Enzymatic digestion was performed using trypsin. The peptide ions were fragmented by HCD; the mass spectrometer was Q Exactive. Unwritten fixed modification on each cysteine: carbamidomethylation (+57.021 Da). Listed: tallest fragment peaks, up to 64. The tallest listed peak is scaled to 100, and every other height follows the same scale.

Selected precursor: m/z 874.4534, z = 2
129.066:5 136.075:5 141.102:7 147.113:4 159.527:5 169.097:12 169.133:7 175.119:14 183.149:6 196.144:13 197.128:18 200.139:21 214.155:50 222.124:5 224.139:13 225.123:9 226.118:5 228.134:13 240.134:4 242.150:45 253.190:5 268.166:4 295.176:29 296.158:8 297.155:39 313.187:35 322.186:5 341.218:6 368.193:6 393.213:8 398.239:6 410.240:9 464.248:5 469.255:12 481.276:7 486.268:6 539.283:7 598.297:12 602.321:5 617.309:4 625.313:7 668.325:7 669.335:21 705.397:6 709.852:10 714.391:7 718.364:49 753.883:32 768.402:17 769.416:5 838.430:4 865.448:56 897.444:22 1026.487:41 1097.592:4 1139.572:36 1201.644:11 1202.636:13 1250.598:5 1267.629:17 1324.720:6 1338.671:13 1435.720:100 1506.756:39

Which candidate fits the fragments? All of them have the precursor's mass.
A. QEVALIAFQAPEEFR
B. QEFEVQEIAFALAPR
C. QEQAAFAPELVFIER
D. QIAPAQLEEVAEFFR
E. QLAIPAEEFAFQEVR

Option D, QIAPAQLEEVAEFFR.

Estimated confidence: 99%
Peak identities: internal AP-28 (141.102), internal AP (169.097), y_1 (175.119), a_2 (214.155), b_2-18 (224.139), b_2-17 (225.123), internal APA (240.134), b_2 (242.150), b_3-18 (295.176), b_3-17 (296.158), internal PAQ (297.155), b_3 (313.187), y_2 (322.186), internal APAQ (368.193), b_4-17 (393.213), b_4 (410.240), b_5-17 (464.248), y_3 (469.255), b_5 (481.276), internal PAQLE (539.283), y_4 (598.297), y_10-18^2 (625.313), internal PAQLEE (668.325), y_5 (669.335), b_7-17 (705.397), y_12-17^2 (709.852), y_12^2 (718.364), y_13^2 (753.883), y_6 (768.402), precursor-18^2 (865.448), y_7 (897.444), y_8 (1026.487), y_9 (1139.572), y_10-17 (1250.598), y_10 (1267.629), y_11 (1338.671), y_12 (1435.720), y_13 (1506.756)